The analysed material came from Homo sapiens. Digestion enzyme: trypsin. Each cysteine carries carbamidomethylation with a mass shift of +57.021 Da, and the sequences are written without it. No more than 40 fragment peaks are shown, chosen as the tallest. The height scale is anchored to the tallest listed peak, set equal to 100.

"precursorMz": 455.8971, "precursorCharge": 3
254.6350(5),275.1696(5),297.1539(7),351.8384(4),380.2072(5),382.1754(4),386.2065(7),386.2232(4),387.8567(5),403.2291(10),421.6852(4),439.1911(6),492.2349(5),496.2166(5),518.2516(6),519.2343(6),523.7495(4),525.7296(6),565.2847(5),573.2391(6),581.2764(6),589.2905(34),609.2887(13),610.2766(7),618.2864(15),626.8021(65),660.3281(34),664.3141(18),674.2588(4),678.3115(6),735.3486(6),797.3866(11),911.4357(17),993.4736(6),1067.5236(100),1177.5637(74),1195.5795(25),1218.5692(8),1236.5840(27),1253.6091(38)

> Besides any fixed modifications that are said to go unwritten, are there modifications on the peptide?
Modifications to report: none.

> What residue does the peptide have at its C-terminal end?
K, lysine.

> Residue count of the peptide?
Length: 14 residues.

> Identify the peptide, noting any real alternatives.
1. LGQGVNHAADQAGK | firm

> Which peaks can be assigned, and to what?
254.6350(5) [n/a],275.1696(5) [y3],297.1539(7) [n/a],351.8384(4) [n/a],380.2072(5) [n/a],382.1754(4) [n/a],386.2065(7) [y4-17],386.2232(4) [n/a],387.8567(5) [n/a],403.2291(10) [y4],421.6852(4) [n/a],439.1911(6) [n/a],492.2349(5) [n/a],496.2166(5) [n/a],518.2516(6) [y5],519.2343(6) [n/a],523.7495(4) [n/a],525.7296(6) [n/a],565.2847(5) [n/a],573.2391(6) [n/a],581.2764(6) [n/a],589.2905(34) [y6],609.2887(13) [n/a],610.2766(7) [n/a],618.2864(15) [y13-17^2+],626.8021(65) [y13^2+],660.3281(34) [y7],664.3141(18) [n/a],674.2588(4) [n/a],678.3115(6) [n/a],735.3486(6) [n/a],797.3866(11) [y8],911.4357(17) [y9],993.4736(6) [y10-17],1067.5236(100) [y11],1177.5637(74) [y12-18],1195.5795(25) [y12],1218.5692(8) [n/a],1236.5840(27) [n/a],1253.6091(38) [n/a]

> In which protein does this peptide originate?
Suprabasin (SBSN, Q6UWP8), residues 494 to 507.

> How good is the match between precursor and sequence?
Calc. m/z 455.9005, error -7.5 ppm.

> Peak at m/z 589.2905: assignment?
m/z 589.2905, ion y6, the last 6 residues (ADQAGK), charge 1+.

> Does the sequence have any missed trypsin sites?
No.